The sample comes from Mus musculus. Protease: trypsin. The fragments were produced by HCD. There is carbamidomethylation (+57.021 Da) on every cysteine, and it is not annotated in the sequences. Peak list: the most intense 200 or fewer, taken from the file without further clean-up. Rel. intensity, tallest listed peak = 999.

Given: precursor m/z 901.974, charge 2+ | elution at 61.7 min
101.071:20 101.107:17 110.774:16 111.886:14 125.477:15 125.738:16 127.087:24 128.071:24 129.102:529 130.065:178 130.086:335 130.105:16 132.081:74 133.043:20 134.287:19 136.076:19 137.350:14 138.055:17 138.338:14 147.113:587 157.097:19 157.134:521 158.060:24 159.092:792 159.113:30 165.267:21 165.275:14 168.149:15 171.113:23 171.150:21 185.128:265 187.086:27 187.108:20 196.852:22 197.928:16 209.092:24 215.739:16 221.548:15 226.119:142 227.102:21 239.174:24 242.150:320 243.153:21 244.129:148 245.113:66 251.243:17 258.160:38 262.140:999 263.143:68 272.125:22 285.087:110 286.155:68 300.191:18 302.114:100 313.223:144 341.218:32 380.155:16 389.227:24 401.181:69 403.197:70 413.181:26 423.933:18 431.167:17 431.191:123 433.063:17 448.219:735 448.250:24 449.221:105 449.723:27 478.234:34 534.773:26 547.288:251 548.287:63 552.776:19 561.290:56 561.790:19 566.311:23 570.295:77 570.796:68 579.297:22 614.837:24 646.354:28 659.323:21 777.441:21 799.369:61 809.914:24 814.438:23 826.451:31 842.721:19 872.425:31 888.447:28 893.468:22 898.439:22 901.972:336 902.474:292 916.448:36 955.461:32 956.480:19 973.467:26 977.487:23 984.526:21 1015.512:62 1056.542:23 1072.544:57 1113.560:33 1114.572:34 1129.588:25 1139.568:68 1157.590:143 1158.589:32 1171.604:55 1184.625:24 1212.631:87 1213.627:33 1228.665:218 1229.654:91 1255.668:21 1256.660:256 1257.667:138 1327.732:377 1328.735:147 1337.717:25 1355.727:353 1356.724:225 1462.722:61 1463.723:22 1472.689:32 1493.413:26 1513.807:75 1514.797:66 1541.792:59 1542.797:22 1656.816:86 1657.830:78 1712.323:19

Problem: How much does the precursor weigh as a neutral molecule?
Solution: 1801.933 Da, which is the difference m/z − 1.00728 multiplied by 2.

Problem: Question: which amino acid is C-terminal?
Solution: Lysine [K].

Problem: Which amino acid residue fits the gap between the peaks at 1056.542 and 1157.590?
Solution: Gap 101.048: threonine (T), residue mass 101.048.

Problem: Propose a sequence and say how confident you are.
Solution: AIGVSNQRETTVVWDK
Certainty: 0.99

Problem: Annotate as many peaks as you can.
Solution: 147.113 -> y1, 262.140 -> y2, 448.219 -> y3, 547.288 -> y4, 646.354 -> y5, 977.487 -> y8, 1462.722 -> y12, 809.914 -> y14^2, 185.128 -> b2, 242.150 -> b3, 341.218 -> b4, 826.451 -> b8, 1056.542 -> b10, 1157.590 -> b11, 579.297 -> b11^2, 1256.660 -> b12, 1355.727 -> b13, 1541.792 -> b14, 129.102 -> y1-H2O, 130.086 -> y1-NH3, 244.129 -> y2-H2O, 245.113 -> y2-NH3, 431.191 -> y3-NH3, 570.295 -> b11-H2O^2, 1337.717 -> b13-H2O, 157.134 -> a2, 313.223 -> a4, 1129.588 -> a11, 1228.665 -> a12, 1327.732 -> a13, 1513.807 -> a14, 901.972 -> precursor^2, 157.097 -> int. GV, 159.113 -> int. VS-CO, 171.113 -> int. IG, 187.108 -> int. VS, 258.160 -> int. VW-CO, 286.155 -> int. VW, 300.191 -> int. TVV, 302.114 -> int. WD, 401.181 -> int. VWD, 101.071 -> imm(Q), 101.107 -> imm(K), 159.092 -> imm(W), 130.105 -> y1-H2O+i, 243.153 -> b3+i, 263.143 -> y2+i, 449.221 -> y3+i, 548.287 -> y4+i, 570.796 -> b11-H2O^2+i, 902.474 -> precursor^2+i, 1158.589 -> b11+i, 1257.667 -> b12+i, 1328.735 -> a13+i, 1356.724 -> b13+i, 1463.723 -> y12+i, 1542.797 -> b14+i

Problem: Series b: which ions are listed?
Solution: b2, b3, b4, b8, b10, b11, b12, b13 and b14.

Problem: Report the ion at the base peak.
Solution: At m/z 262.140 the ion is y2, which denotes the last 2 residues (DK), charge 1+.

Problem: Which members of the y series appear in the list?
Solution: y1, y2, y3, y4, y5, y8, y12 and y14.

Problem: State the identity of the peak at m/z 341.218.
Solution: The m/z 341.218 peak is b4, meaning the first 4 residues (AIGV), charge 1+.